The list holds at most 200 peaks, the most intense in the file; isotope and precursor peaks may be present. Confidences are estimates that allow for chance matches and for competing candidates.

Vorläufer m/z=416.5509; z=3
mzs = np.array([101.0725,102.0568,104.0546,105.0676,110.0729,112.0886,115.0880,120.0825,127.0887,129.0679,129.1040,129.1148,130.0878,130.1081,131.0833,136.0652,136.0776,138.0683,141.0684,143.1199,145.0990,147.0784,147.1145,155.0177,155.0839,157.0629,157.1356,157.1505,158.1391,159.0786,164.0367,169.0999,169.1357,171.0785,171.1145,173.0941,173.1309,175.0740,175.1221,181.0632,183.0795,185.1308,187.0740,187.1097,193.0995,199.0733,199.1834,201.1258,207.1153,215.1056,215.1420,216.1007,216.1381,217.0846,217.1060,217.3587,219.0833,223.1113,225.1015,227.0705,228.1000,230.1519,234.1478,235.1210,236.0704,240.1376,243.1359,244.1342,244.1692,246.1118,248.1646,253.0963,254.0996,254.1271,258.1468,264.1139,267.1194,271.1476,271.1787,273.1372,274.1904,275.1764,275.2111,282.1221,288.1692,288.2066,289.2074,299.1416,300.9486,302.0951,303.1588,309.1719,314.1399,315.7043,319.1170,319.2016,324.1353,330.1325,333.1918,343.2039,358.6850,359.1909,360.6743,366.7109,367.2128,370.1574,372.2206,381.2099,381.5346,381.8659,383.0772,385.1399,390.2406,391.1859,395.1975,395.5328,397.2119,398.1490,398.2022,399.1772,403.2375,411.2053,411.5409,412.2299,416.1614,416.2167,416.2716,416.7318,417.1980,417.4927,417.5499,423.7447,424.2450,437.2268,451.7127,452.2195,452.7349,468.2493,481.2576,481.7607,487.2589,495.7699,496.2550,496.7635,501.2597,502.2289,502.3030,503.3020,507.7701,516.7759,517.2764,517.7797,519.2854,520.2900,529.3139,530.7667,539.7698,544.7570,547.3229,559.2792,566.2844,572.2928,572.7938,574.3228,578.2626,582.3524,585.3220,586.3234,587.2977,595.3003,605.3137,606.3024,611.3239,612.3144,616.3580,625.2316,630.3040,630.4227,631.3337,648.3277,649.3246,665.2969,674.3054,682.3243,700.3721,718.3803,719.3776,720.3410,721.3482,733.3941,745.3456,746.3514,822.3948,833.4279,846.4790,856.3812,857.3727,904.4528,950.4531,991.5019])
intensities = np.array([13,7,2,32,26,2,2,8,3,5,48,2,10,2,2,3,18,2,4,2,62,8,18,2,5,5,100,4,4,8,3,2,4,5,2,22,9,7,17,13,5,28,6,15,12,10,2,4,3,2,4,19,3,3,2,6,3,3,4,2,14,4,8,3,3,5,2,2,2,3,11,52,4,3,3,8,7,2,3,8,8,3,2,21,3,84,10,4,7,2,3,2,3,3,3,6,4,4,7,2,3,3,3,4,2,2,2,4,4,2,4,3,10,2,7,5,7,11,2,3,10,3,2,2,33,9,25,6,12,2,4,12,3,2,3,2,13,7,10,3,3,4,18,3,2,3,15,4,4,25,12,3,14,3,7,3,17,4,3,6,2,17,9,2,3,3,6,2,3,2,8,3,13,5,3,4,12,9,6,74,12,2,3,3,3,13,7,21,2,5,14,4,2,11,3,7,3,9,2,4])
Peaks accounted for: 101.0725 [Q immonium] | 102.0568 [E immonium] | 112.0886 [R-NH3 immonium] | 129.1148 [R immonium] | 175.1221 [y1] | 199.0733 [b2-NH3] | 216.1007 [b2] | 217.1060 [b2 isotope] | 271.1787 [y2-NH3] | 288.2066 [y2] | 289.2074 [y2 isotope] | 315.7043 [y5^2+] | 385.1399 [b4-NH3] | 403.2375 [y3] | 423.7447 [y7^2+] | 424.2450 [y7^2+ isotope] | 481.2576 [y8^2+] | 481.7607 [y8^2+ isotope] | 502.3030 [y4] | 503.3020 [y4 isotope] | 507.7701 [y9-H2O^2+] | 516.7759 [y9^2+] | 517.2764 [y9^2+ isotope] | 517.7797 [y9^2+ 2nd isotope] | 572.2928 [y10-NH3^2+] | 572.7938 [y10-NH3^2+ isotope] | 846.4790 [y7]
Possible sequences:
1. SQADSEKVDIR | high, 99%
Mods: none | Elemental formula: C50H86N16O21 | Calculated mass: 1246.6153 Da | Explained intensity: 18% | Backbone bonds with an ion: 8 of 10 | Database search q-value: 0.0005 | Residues the ladder does not order: S1-Q2, S5-E6
Probably co-isolated: TASSAIDHAYSK, 3+, precursor 417.54. Ions: 147.1145 [y1] | 173.0941 [b2] | 234.1478 [y2] | 397.2119 [y3] | 468.2493 [y4] | 605.3137 [y5] | 720.3410 [y6] | 833.4279 [y7] | 991.5019 [y9]

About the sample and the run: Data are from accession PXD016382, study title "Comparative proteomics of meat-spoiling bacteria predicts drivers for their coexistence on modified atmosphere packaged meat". Recorded for this sample: material: bacterial cells; medium: meat simulation medium; time: exponential growth phase. Cleaved with trypsin. The measurements used Q Exactive HF-X as the mass spectrometer and HCD for fragmentation.